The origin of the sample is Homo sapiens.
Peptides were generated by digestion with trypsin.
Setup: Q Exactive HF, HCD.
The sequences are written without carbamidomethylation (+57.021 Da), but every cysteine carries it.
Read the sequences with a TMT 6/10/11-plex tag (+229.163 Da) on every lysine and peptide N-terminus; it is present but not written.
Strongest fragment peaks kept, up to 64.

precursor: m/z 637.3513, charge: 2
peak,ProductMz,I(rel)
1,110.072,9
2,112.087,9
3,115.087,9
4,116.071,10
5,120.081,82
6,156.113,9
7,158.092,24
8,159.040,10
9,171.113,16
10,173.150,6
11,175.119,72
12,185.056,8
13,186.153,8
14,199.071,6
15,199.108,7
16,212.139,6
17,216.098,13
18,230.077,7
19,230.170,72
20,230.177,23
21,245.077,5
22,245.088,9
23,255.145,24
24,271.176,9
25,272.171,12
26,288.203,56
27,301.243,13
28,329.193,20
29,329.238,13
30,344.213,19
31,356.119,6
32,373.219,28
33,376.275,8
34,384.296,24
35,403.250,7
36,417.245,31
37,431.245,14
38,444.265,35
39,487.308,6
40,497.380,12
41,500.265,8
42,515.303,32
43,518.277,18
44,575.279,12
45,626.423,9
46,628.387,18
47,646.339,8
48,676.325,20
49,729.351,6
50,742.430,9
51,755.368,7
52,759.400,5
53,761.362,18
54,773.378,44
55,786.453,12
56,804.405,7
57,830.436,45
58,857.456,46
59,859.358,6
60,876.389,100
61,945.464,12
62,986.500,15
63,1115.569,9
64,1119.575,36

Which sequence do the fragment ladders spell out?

The precursor is at m/z 637.3513, its charge is 2+, and its neutral mass is 1272.688 Da.

y ions: C-terminus first, starting mass water plus a proton (19.018):
y1 175.119: +156.101 = R
y2 288.203: +113.084 = L/I
y3 417.245: +129.042 = E
y ion 759.400: +342.155 = an unread stretch
y ion 830.436: +71.036 = A
y ion 945.464: +115.028 = D
Difference between MH+ and the last y ion: 328.23 = V with the terminal +229.16

Reading from the N-terminal end, the b series starts at a proton (1.007):
b1 329.238: +328.231 = V with the terminal +229.16
b2 444.265: +115.027 = D
b3 515.303: +71.038 = A
b4 628.387: +113.084 = L/I
b5 742.430: +114.043 = N
b6 857.456: +115.026 = D
b7 986.500: +129.044 = E
(MH+ - H2O) less the final b ion: 269.18 = a gap (could be L/I + R, in either order)

Sequence matched: VDALNDEIR (theoretical mass 1272.688 Da). The ladders do not distinguish L from I.

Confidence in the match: 99%
Marked peaks: 112.087 is R-17 immonium; 158.092 is y1-17; 175.119 is y1; 230.170 is cleaved tag; 271.176 is y2-17; 288.203 is y2; 301.243 is a1; 329.238 is b1; 417.245 is y3; 444.265 is b2; 487.308 is a3; 515.303 is b3; 628.387 is b4; 742.430 is b5; 759.400 is y6; 830.436 is y7; 857.456 is b6; 945.464 is y8; 986.500 is b7